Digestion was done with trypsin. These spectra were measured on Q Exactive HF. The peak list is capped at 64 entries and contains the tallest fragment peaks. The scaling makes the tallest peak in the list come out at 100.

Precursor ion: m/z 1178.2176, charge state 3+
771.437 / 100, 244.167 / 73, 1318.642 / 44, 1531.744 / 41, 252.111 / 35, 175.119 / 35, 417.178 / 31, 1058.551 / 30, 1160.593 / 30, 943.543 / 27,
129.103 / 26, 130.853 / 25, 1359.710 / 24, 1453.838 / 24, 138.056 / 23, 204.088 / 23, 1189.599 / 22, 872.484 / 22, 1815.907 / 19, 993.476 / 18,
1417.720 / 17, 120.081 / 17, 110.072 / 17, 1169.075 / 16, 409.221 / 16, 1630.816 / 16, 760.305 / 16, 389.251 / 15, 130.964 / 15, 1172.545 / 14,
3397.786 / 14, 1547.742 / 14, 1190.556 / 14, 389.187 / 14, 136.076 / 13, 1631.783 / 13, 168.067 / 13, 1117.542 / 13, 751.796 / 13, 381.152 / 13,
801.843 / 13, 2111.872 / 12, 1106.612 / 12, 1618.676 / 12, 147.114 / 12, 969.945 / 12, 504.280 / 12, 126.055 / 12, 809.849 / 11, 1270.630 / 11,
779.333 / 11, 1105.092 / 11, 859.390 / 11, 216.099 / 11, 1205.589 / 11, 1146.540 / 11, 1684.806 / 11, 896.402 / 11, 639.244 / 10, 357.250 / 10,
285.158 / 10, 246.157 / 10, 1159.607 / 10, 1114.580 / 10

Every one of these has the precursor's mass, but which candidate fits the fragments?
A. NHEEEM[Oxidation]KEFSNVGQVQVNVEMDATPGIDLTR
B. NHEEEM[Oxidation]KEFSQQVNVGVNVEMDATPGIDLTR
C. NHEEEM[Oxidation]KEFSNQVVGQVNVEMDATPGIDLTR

Chosen: C (NHEEEM[Oxidation]KEFSNQVVGQVNVEMDATPGIDLTR). Matched b and y ions: 15 for A, 15 for B and 20 for C.

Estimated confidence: 99%
Assignments: [(110.072, "imm(H)"), (120.081, "imm(F)"), (175.119, "y1"), (252.111, "b2"), (285.158, "int VGQ"), (381.152, "b3"), (389.251, "y3"), (504.280, "y4"), (639.244, "b5"), (751.796, "b12-NH3++"), (760.305, "b12++"), (771.437, "y7"), (809.849, "b13++"), (859.390, "b14++"), (872.484, "y8"), (1058.551, "y10"), (1172.545, "b20++"), (1189.599, "y11"), (1318.642, "y12"), (1417.720, "y13"), (1531.744, "y14"), (1618.676, "b13"), (1630.816, "y15"), (1815.907, "y17")]